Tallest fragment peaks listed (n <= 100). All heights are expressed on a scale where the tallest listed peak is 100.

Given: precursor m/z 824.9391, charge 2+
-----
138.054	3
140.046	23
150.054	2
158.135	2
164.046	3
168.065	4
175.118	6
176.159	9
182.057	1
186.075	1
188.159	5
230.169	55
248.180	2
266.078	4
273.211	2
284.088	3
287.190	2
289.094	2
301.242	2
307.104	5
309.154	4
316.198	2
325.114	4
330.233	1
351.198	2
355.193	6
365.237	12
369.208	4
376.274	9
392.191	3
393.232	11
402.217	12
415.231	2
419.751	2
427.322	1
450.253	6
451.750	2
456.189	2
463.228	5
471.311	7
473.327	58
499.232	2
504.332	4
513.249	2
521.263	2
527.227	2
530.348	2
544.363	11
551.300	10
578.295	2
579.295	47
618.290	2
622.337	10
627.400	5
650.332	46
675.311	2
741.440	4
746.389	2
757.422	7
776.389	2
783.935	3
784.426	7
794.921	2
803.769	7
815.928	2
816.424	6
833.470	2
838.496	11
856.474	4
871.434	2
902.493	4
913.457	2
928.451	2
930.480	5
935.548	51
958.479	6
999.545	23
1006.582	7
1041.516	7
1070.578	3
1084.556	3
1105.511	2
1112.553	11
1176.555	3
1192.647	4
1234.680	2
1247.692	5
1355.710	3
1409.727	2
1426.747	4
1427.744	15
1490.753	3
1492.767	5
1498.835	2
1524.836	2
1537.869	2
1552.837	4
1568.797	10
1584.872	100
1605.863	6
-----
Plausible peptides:
1. [TMT6plex]-YGEAPPNM[Oxidation]APK[TMT6plex] (confident)
Formula: C68[13C]8H119N15[15N]2O21S
Precursor mass error: -3.6 ppm
Organism: Nematostella vectensis
Observed mass: 1647.864 Da
Order taken from the database: P6-N7
Peak labels: y1 at 376.274 | y2 at 473.327 | y3 at 544.363 | y6 at 902.493 | y6^2 at 451.750 | y7 at 999.545 | y8 at 1070.578 | b1 at 393.232 | b2 at 450.253 | b3 at 579.295 | b4 at 650.332 | b7 at 958.479 | b8 at 1105.511 | b9 at 1176.555 | y4-CH4SO at 627.400 | y5-CH4SO at 741.440 | y6-CH4SO at 838.496 | y6-CH4SO^2 at 419.751 | y7-CH4SO at 935.548 | y8-CH4SO at 1006.582 | y10-CH4SO at 1192.647 | b8-CH4SO at 1041.516 | b9-CH4SO at 1112.553 | a1 at 365.237 | a3 at 551.300 | a4 at 622.337 | a7 at 930.480 | p-H2O^2 at 815.928 | p-NH3^2 at 816.424 | int PPN at 309.154 | int PPNM[Oxidation] at 456.189 | int PPNM[Oxidation]A at 527.227 | whole tag at 230.169

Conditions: Source species: Nematostella vectensis. Conditions of this sample: material: decellularized mesoglea (extracellular matrix). Proteins were proteolysed with trypsin. Acquisition was done on Q Exactive.